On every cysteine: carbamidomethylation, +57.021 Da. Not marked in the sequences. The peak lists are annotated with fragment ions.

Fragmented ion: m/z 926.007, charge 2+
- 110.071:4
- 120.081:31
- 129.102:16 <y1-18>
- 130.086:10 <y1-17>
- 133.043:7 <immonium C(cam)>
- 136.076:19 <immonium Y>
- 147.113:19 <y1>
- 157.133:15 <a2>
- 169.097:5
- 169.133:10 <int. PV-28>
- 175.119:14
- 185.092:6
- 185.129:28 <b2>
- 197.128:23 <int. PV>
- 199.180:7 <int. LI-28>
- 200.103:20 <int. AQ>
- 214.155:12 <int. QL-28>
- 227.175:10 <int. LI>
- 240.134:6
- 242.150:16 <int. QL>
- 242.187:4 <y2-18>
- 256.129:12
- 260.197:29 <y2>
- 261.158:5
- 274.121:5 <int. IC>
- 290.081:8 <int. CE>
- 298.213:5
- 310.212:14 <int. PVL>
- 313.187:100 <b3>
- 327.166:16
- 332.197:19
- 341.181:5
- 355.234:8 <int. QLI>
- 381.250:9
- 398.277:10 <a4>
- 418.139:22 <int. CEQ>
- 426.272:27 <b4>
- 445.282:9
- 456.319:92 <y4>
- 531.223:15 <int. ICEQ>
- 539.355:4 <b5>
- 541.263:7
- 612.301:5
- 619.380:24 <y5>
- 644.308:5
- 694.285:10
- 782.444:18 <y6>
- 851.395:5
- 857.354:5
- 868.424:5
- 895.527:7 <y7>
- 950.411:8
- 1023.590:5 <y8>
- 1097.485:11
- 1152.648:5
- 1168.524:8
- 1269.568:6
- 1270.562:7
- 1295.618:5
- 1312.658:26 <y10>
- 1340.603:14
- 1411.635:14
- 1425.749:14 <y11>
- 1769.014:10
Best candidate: IAQLICEQIYYPVLK
Match probability: 0.99
Explained intensity: 70%
Backbone bonds with an ion: 11 of 14
Source protein: Deoxyuridine 5'-triphosphate nucleotidohydrolase (LOC118278241, A0A9R0ESG6)
Protein's organism: Spodoptera frugiperda
Residues the ladder does not order: I1-A2, C6-E7, P12-V13

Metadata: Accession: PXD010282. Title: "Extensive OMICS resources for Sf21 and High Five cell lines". The study's record names Spodoptera frugiperda and Trichoplusia ni. The sample: strain: Sf21; material: cells; extract: tryptic peptides, high pH reversed-phase prefractionated; method: MaxQuant Andromeda peak list, HCD FTMS. Proteins were subjected to digestion with trypsin. Charge deconvolution was applied to those fragments whose charge was readable.